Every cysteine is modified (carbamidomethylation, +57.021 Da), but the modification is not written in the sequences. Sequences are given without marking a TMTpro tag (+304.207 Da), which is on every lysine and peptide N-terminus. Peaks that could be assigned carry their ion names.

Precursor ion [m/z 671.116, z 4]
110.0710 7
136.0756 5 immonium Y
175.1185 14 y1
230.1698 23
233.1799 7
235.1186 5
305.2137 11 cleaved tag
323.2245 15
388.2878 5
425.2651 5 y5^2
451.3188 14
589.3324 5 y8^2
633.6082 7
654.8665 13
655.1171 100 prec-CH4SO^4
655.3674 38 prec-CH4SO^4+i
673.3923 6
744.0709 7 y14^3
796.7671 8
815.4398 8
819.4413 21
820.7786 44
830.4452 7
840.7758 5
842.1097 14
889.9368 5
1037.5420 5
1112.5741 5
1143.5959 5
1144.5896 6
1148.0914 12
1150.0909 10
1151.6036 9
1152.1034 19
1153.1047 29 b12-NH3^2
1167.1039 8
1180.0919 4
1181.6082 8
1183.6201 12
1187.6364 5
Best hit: M[Oxidation]AEQYKEQAEKGNAR
Reliability: 90%
Alternative assignments: none close
Mods: oxidation on M1 | Chemical formula: C96[13C]21H192N26[15N]6O36S | Matched intensity: 40%

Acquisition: The material is from Homo sapiens. enzyme=trypsin. Spectra from Orbitrap Exploris 480, fragmentation method HCD.